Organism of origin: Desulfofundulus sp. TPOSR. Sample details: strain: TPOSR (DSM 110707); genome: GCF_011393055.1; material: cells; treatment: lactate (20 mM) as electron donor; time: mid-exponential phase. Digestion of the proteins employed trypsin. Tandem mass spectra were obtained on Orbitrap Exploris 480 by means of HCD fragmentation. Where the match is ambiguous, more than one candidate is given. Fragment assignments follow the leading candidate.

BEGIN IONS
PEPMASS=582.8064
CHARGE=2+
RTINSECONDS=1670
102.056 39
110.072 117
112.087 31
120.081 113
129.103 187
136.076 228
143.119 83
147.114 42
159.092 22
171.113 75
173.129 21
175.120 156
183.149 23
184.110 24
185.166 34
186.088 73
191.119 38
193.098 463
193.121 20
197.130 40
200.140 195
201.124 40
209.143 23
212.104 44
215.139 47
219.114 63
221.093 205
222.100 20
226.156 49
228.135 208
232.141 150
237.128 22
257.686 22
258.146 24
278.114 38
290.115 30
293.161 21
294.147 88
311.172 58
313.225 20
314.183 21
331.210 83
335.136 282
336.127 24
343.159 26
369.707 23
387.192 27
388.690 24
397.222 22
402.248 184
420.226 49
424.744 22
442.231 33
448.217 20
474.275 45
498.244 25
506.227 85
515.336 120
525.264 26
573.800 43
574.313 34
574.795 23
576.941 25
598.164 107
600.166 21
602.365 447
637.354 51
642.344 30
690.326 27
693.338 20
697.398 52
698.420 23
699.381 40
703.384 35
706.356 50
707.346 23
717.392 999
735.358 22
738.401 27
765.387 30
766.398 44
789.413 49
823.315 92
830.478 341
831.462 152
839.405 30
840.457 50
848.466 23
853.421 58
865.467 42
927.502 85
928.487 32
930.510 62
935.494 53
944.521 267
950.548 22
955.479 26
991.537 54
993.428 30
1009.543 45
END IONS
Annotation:
112.087  Imm-R-NH3
136.076  Imm-Y
143.119  AV-CO internal
171.113  AV internal
173.129  SL-CO internal
175.120  y1
193.098  a2
200.140  NI-CO internal
201.124  SL internal
221.093  b2
228.135  NI internal
232.141  y2
278.114  YN internal
314.183  y3-NH3
331.210  y3
335.136  b3
387.192  DSLA internal
402.248  y4
420.226  a4
448.217  b4
506.227  YNID internal
515.336  y5
573.800  parent-H2O²⁺
602.365  y6
699.381  y7-H2O
717.392  y7
830.478  y8
927.502  y9-NH3
944.521  y9
Match: GYNIDSLAVGR
P(correct): 99%
Alternative assignments: n/a
Modifications: none
Elemental formula: C50H81N15O17
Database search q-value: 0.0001